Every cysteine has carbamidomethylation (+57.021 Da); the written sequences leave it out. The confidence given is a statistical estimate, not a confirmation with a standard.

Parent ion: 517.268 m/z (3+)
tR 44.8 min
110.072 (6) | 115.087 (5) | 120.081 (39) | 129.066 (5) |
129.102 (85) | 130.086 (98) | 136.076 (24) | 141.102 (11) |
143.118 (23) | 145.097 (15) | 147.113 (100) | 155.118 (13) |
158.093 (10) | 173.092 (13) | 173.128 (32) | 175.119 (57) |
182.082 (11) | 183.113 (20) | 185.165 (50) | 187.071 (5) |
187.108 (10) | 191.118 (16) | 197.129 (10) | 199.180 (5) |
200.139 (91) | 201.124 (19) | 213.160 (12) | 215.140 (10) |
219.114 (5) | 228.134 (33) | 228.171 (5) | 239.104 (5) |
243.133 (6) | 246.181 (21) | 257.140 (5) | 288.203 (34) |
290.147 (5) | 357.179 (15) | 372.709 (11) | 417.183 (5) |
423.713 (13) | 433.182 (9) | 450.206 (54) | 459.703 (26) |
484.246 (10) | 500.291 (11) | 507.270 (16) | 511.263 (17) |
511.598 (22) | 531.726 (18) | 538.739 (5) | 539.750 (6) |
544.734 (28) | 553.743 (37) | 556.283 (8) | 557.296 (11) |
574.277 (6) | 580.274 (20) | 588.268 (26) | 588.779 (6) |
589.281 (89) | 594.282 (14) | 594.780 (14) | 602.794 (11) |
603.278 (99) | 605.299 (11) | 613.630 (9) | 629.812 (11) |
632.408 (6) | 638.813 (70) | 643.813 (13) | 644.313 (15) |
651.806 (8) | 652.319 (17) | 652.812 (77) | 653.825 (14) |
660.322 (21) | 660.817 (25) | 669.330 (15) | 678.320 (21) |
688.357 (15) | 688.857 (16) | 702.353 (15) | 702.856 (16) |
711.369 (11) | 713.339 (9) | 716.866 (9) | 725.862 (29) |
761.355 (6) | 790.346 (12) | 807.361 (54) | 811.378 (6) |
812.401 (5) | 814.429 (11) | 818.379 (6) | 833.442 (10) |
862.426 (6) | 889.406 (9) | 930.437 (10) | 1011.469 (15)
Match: VLQSHISDTSVVVK plus a calcium ion in place of two protons (+37.947 Da), site not determined - fairly confident, 90%
Measured neutral mass: 1548.782 Da
Fragment matches:
- 147.113: y1+
- 246.181: y2+
- 173.128: y3++
- 632.408: y6+
- 605.299: y11++
- 669.330: y12++
- 725.862: y13++
- 213.160: b2+
- 459.703: b8++
- 553.743: b10++
- 603.278: b11++
- 652.812: b12++
- 702.353: b13++
- 129.102: y1-H2O+
- 130.086: y1-NH3+
- 228.171: y2-H2O+
- 484.246: y9-H2O++
- 660.322: y12-H2O++
- 660.817: y12-NH3++
- 716.866: y13-H2O++
- 544.734: b10-H2O++
- 594.282: b11-H2O++
- 643.813: b12-H2O++
- 185.165: a2+
- 511.263: parent-H2O+++
- 511.598: parent-NH3+++
- 110.072: immonium H
- 594.780: b11-H2O++ 13C
- 644.313: b12-H2O++ 13C
- 702.856: b13++ 13C

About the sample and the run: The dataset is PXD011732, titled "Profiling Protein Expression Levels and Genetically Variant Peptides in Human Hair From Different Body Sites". Taxon: Homo sapiens. Digestion enzyme: trypsin. Fragmentation by HCD; spectra measured on Q Exactive.